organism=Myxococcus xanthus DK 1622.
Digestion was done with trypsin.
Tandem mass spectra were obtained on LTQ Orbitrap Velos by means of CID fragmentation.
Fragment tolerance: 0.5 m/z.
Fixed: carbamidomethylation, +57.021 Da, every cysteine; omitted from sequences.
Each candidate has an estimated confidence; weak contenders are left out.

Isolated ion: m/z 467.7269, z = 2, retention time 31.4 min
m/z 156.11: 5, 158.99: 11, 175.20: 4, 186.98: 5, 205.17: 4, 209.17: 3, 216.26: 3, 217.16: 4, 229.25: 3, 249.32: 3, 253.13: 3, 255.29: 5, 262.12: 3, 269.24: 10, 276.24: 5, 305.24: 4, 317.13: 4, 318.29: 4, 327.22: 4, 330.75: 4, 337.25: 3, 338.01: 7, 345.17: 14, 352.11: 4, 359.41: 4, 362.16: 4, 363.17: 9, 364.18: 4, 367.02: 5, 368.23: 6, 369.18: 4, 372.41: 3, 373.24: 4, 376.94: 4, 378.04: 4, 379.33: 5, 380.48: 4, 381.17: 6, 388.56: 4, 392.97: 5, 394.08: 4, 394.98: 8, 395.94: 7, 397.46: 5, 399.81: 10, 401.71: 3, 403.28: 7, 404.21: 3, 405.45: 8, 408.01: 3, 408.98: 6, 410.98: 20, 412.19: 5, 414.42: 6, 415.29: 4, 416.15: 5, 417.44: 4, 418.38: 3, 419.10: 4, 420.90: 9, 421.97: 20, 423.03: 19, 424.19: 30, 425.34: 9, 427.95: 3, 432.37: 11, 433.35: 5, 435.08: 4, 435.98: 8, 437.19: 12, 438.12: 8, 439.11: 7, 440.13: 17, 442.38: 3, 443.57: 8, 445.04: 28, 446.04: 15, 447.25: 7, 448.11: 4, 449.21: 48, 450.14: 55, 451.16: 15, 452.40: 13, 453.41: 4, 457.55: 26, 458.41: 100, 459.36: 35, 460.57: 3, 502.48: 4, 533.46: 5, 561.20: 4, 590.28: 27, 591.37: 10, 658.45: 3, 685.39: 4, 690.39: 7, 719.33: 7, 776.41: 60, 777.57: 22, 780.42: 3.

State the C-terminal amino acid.
That is lysine (K).

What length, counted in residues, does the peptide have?
Residues: 10.

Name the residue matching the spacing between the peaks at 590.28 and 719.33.
Between the peaks lies a gap of 129.05, matching glutamate (E), for which the residue mass is 129.04.

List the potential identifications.
* SAGEGDLGTK | 0.99

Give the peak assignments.
458.41 precursor-H2O^2+ | 776.41 y8 | 424.19 y9^2+ | 590.28 y6 | 777.57 y8 isotope | 345.17 b4 | 158.99 b2 | 591.37 y6 isotope | 719.33 y7 | 327.22 b4-H2O | 305.24 y3 | 317.13 a4

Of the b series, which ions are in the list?
b2 and b4.

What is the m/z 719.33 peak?
The ion y7 accounts for m/z 719.33: the last 7 residues (EGDLGTK), charge 1+.

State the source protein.
Lysine--tRNA ligase (lysS, Q1D380), residues 11 to 20.

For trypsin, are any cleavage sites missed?
It has none.